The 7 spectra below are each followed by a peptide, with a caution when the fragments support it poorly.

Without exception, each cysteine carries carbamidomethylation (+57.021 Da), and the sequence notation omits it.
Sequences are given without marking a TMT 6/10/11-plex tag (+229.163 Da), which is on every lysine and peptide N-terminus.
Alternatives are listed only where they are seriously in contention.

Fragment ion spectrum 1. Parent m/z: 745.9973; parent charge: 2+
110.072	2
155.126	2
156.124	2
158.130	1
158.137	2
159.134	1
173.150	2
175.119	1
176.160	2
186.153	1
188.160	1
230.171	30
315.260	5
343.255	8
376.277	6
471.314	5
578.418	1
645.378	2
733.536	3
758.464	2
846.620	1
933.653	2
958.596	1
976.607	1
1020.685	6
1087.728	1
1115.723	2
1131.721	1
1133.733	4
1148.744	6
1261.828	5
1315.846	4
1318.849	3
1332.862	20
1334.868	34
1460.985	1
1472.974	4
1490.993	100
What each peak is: p = 1490.993; whole tag = 230.171; b1 = 343.255; y1 = 376.277; y6 = 1148.744; y5 = 1020.685; b2 = 471.314; a1 = 315.260; y2 = 733.536; b6 = 1115.723; b4 = 645.378; y4 = 933.653; b5 = 758.464; a6 = 1087.728; y3 = 846.620; y6-NH3 = 1131.721
Match: LQSSLKK
Posterior probability: 99%
Calculated mass: 1489.9800 Da; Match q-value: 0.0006; Measured neutral mass: 1489.980 Da; Residues the ladder does not order: none

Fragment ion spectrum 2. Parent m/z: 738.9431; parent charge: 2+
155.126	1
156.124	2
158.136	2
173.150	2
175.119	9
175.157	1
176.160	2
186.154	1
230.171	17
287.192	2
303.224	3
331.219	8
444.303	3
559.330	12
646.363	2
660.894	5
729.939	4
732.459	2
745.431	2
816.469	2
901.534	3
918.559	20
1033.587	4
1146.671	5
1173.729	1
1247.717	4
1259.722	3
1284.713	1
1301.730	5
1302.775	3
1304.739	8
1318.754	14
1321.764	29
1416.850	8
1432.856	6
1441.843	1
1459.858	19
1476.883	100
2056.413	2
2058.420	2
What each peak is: p = 1476.883; y6 = 918.559; whole tag = 230.171; b3 = 559.330; y1 = 175.119; b1 = 331.219; y8 = 1146.671; p-H2O^2+ = 729.939; y7 = 1033.587; a1 = 303.224; b2 = 444.303; b8 = 1302.775; y6-NH3 = 901.534; b5 = 745.431; b4 = 646.363; y4 = 732.459; b6 = 816.469; b7 = 1173.729
Match: TLDSVAKER
Posterior probability: 99%
Calculated mass: 1475.8713 Da; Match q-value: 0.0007; Measured neutral mass: 1475.872 Da; Residues the ladder does not order: none

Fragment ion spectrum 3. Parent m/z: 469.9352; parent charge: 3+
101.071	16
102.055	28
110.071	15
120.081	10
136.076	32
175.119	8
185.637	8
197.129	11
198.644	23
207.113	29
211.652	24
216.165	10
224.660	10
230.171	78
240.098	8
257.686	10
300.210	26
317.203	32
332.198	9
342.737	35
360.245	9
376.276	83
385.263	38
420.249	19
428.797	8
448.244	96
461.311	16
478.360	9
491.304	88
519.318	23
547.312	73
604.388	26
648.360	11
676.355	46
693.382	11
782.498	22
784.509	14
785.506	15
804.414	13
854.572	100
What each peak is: b2 = 448.244; y2 = 491.304; y1 = 376.276; whole tag = 230.171; b3 = 547.312; b4 = 676.355; b1 = 317.203; imm(E) = 102.055; y3 = 604.388; a3 = 519.318; a2 = 420.249; imm(Q) = 101.071; b5 = 804.414; a4 = 648.360
Match: SMVEQLDK
Posterior probability: 99%
Calculated mass: 1406.7845 Da; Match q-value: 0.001; Measured neutral mass: 1406.784 Da; Residues the ladder does not order: none

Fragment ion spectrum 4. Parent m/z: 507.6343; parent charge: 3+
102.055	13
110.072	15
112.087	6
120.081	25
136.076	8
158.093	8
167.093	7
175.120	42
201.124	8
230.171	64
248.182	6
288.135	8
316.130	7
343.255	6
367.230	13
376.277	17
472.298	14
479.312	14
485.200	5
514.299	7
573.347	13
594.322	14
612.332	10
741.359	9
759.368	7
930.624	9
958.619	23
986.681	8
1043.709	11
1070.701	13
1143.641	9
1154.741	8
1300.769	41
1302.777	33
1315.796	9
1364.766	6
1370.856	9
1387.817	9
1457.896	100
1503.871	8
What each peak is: whole tag = 230.171; y1 = 175.120; b5^2+ = 479.312; imm(E) = 102.055; b6 = 1070.701; y1-NH3 = 158.093; imm(R-NH3) = 112.087
Match: GLKAELM[Oxidation]ER
Posterior probability: 90%
Calculated mass: 1519.8798 Da; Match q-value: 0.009; Measured neutral mass: 1519.881 Da; Residues the ladder does not order: G1-E5, M7-E8

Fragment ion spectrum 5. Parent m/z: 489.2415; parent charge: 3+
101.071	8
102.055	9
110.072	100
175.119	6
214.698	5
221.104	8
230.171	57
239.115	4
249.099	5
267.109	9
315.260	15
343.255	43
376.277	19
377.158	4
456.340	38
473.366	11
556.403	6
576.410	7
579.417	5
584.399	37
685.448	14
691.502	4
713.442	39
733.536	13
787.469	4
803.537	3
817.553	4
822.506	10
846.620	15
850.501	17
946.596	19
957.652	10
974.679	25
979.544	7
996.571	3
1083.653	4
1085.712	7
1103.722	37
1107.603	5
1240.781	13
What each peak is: whole tag = 230.171; b1 = 343.255; a1 = 315.260; imm(Q) = 101.071; y1 = 175.119
Match: INQMVCNSDR
Posterior probability: 60%
Measured neutral mass: 1464.703 Da

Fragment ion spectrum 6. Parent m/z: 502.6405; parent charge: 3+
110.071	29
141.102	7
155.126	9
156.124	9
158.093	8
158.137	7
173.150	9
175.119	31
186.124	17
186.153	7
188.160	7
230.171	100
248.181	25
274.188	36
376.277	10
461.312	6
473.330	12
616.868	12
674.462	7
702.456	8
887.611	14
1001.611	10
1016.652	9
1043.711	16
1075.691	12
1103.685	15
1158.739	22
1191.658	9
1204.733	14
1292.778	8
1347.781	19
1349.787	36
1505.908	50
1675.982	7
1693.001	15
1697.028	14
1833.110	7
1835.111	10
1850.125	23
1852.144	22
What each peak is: whole tag = 230.171; p = 1505.908; y2 = 274.188; y1 = 175.119; b7 = 1103.685; b8^2+ = 616.868; a7 = 1075.691; b6 = 1016.652; y1-NH3 = 158.093
Match: LKSATGSEVR
Posterior probability: 90%
Calculated mass: 1504.8979 Da; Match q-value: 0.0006; Measured neutral mass: 1504.900 Da; Residues the ladder does not order: L1-G6

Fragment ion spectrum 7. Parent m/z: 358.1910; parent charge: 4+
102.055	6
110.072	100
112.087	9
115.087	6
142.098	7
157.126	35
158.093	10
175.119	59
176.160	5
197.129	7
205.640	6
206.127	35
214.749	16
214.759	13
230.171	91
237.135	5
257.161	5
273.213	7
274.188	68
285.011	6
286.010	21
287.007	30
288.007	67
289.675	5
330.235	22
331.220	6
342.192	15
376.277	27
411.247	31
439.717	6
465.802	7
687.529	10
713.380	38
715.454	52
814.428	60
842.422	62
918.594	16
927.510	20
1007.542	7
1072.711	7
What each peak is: imm(H) = 110.072; whole tag = 230.171; y2 = 274.188; b5-CH4SO = 842.422; y1 = 175.119; b4-CH4SO = 713.380; y3^2+ = 206.127; y3 = 411.247; p-CH4SO^4+ = 342.192; y1-NH3 = 158.093; imm(R-NH3) = 112.087; y8-CH4SO = 1007.542; a1 = 331.220; imm(E) = 102.055; y2-NH3 = 257.161
Match: EM[Oxidation]RDELHVR
Posterior probability: 90%
Calculated mass: 1428.7346 Da; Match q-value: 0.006; Measured neutral mass: 1428.735 Da; Residues the ladder does not order: E1-L6

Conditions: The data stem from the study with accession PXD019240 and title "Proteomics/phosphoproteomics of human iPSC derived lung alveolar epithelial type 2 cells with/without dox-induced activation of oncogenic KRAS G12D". Organism of origin: Homo sapiens. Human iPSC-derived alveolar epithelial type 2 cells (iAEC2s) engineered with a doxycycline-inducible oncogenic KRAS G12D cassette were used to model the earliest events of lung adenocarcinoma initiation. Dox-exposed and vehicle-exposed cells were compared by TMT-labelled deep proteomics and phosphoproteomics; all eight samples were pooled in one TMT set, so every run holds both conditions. The enzyme used for digestion was trypsin. The measurements were made on Q Exactive HF-X. These are deconvoluted peaks, so an ion of higher charge, the precursor included, can appear at its 1+ m/z.